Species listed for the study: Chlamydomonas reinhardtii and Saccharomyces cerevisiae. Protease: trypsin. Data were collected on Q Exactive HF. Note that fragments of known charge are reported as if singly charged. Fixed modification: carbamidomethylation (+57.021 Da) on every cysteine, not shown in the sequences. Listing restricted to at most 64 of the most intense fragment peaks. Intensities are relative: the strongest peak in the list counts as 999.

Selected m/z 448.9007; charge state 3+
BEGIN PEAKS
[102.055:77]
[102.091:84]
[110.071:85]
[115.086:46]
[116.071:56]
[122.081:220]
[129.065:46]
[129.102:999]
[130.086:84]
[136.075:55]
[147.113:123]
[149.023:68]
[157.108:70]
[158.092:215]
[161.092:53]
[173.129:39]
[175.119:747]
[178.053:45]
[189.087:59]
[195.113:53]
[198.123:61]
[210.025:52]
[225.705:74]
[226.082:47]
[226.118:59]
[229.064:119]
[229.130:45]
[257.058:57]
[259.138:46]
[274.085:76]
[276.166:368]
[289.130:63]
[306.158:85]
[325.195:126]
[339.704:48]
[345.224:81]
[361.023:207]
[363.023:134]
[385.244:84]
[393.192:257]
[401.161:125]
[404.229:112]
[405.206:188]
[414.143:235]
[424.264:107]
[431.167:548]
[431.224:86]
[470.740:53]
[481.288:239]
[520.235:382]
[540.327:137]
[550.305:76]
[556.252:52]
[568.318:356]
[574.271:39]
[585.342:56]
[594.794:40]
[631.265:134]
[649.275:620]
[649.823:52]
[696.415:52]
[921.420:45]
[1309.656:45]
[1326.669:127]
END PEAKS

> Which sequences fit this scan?
RPAVGSKEDETR [confident]

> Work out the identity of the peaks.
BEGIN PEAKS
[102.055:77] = E immonium
[102.091:84] = ?
[110.071:85] = ?
[115.086:46] = ?
[116.071:56] = ?
[122.081:220] = ?
[129.065:46] = ?
[129.102:999] = ?
[130.086:84] = ?
[136.075:55] = ?
[147.113:123] = ?
[149.023:68] = ?
[157.108:70] = y1-H2O
[158.092:215] = y1-NH3
[161.092:53] = ?
[173.129:39] = ?
[175.119:747] = y1
[178.053:45] = ?
[189.087:59] = ?
[195.113:53] = ?
[198.123:61] = ?
[210.025:52] = ?
[225.705:74] = ?
[226.082:47] = ?
[226.118:59] = ?
[229.064:119] = ?
[229.130:45] = ?
[257.058:57] = ?
[259.138:46] = y2-NH3
[274.085:76] = ?
[276.166:368] = y2
[289.130:63] = ?
[306.158:85] = ?
[325.195:126] = b3
[339.704:48] = b7-H2O²⁺
[345.224:81] = ?
[361.023:207] = ?
[363.023:134] = ?
[385.244:84] = ?
[393.192:257] = ?
[401.161:125] = ?
[404.229:112] = b8-H2O²⁺
[405.206:188] = y3
[414.143:235] = ?
[424.264:107] = b4
[431.167:548] = ?
[431.224:86] = ?
[470.740:53] = b9²⁺
[481.288:239] = b5
[520.235:382] = y4
[540.327:137] = a6
[550.305:76] = b6-H2O
[556.252:52] = ?
[568.318:356] = b6
[574.271:39] = ?
[585.342:56] = ?
[594.794:40] = y11²⁺
[631.265:134] = y5-H2O
[649.275:620] = y5
[649.823:52] = ?
[696.415:52] = b7
[921.420:45] = y8
[1309.656:45] = ?
[1326.669:127] = ?
END PEAKS

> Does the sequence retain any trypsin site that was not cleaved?
n = 1; after K7.

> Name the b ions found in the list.
b3, b4, b5, b6, b7 and b9.

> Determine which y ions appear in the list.
y1, y2, y3, y4, y5, y8 and y11.